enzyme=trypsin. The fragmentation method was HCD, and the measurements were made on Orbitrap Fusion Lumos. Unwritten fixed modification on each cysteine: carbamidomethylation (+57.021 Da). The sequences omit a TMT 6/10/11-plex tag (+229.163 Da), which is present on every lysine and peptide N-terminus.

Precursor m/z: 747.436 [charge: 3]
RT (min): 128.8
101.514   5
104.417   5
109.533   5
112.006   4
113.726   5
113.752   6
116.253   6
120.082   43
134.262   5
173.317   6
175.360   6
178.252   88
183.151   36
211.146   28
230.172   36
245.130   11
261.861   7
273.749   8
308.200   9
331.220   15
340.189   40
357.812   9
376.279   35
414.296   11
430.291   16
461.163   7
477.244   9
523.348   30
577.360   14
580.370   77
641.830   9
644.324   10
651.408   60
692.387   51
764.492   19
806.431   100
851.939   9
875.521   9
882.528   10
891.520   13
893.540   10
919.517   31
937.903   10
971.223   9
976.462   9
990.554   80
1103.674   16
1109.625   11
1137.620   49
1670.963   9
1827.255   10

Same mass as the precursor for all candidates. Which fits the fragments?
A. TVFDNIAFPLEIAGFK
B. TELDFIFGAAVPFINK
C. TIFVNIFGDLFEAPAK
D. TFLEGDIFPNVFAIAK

Best fit: A
b and y ion matches: 15 for A, 2 for B, 4 for C and 2 for D.

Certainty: confident, 99%
Annotation:
120.08 imm(F)
183.15 int PL-CO
211.15 int PL
230.17 whole tag
245.13 int FP
331.22 b1
340.19 int PLE
376.28 y1
430.29 b2
523.35 y2
577.36 b3
580.37 y3
651.41 y4
692.39 b4
764.49 y5
806.43 b5
875.52 y6-H2O
891.52 a6
893.54 y6
919.52 b6
990.55 b7
1103.67 y8
1109.63 a8
1137.62 b8